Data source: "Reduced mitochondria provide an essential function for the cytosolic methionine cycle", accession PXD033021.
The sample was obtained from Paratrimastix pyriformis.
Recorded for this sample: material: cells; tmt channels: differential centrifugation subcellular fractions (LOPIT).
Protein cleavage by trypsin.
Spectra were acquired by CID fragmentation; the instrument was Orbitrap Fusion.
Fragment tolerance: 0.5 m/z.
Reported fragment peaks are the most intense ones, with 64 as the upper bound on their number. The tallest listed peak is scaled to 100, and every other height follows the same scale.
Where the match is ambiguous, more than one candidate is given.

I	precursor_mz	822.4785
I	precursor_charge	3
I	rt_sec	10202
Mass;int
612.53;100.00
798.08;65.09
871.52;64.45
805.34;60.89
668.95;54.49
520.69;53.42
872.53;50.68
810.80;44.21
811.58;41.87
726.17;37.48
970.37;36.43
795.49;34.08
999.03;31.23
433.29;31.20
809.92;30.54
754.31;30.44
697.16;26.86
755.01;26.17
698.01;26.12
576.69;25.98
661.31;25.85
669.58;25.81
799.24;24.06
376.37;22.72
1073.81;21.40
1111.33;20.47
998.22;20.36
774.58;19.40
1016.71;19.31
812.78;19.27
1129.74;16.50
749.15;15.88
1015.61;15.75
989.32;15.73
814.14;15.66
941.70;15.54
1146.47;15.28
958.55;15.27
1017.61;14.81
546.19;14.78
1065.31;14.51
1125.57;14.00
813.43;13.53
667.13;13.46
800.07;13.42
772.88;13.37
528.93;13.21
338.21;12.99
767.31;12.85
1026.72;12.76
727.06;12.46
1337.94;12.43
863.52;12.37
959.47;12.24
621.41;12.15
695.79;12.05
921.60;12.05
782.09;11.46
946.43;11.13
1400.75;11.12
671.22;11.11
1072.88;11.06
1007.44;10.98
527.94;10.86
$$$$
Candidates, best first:
1. [TMT6plex]-ALN[Deamidated]PNWILAIGGGSPIDLGK[TMT6plex] [50%]
2. [TMT6plex]-ALNPN[Deamidated]WILAIGGGSPIDLGK[TMT6plex] [40%]
Too few site-determining ions to place the modification firmly.
Protein: Long-chain primary alcohol dehydrogenase AdhA (PAPYR_3614, A0ABQ8UM26); Measured neutral mass: 2464.414 Da
Fragment ions, assuming the first: 798.08 is b(14) 2+ | 871.52 is y(6) | 668.95 is b(10) 2+ | 726.17 is b(12) 2+ | 433.29 is y(2) | 754.31 is b(13) 2+ | 661.31 is y(4) | 376.37 is y(1) | 774.58 is y(5) | 1129.74 is y(10) | 1015.61 is y(8) | 958.55 is y(7) | 546.19 is y(3) | 1026.72 is y(18) 2+ | 863.52 is y(15) 2+